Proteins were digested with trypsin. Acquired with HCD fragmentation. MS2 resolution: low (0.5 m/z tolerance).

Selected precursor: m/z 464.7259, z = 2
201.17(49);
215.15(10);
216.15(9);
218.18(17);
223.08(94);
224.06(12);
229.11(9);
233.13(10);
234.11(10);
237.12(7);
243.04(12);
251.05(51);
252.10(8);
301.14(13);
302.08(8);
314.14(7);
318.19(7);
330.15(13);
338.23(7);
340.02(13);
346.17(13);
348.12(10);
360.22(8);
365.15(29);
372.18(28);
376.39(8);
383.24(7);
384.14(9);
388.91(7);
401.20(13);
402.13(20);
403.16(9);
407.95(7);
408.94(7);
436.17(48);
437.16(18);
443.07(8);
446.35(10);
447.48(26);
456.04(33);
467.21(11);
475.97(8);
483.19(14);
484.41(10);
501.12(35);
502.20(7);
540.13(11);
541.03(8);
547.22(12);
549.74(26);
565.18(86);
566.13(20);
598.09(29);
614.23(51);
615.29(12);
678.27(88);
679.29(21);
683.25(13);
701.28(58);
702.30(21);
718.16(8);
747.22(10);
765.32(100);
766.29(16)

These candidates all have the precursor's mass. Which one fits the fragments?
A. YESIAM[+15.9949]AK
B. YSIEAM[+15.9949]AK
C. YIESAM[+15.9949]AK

YSIEAM[+15.9949]AK, listed as B.

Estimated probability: 0.99
Peak assignments:
765.32  y7
223.08  a2
678.27  y6
565.18  y5
251.05  b2
436.17  y4
456.04  parent-H2O²⁺
365.15  y3
679.29  y6 iso1
566.13  y5 iso1
437.16  y4 iso1
218.18  y2
766.29  y7 iso1
346.17  b3-H2O
348.12  y3-NH3
233.13  b2-H2O
383.24  y7²⁺